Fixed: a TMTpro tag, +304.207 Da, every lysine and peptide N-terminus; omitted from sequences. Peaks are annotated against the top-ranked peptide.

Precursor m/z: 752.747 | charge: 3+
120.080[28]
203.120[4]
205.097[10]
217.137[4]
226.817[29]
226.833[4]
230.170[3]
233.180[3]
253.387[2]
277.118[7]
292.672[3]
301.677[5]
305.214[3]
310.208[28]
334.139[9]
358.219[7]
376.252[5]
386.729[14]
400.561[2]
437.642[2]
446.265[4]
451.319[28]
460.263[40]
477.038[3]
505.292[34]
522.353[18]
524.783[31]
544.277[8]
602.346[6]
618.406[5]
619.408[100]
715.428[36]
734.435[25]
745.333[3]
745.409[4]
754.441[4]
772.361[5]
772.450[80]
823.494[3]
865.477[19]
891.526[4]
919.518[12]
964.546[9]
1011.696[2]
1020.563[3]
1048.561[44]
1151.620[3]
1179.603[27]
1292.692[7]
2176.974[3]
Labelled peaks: y1 = 451.319; y2 = 522.353; y3 = 619.408; y3^2 = 310.208; y4 = 734.435; y5 = 865.477; y6 = 964.546; b1 = 376.252; b2 = 505.292; b3 = 602.346; b4 = 715.428; b5 = 772.450; b6 = 919.518; b7 = 1048.561; b8 = 1179.603; b9 = 1292.692; b5-18 = 754.441; a6 = 891.526; a7 = 1020.563; internal-GF = 205.097; internal-FE = 277.118; internal-GFE = 334.139; internal-PLGFE = 544.277; imm(F) = 120.080; whole tag = 305.214
Possible peptides:
  AEPLGFEMIVMDPAK 0.99
Theoretical neutral mass: 2255.2191 Da | Backbone bonds with an ion: 14 of 14 | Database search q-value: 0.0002 | From protein: Glycine dehydrogenase (decarboxylating) (gcvP, Q6MPZ6) | Taxon: Bdellovibrio bacteriovorus

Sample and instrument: Sampled organism(s): Bdellovibrio bacteriovorus HD100. The sample: strain: HD100 and K-12 MG1655; material: cell pellet; genotype: wild type; medium: Ca/HEPES buffer. Digestion was done with trypsin. Which instrument? Orbitrap Fusion Lumos.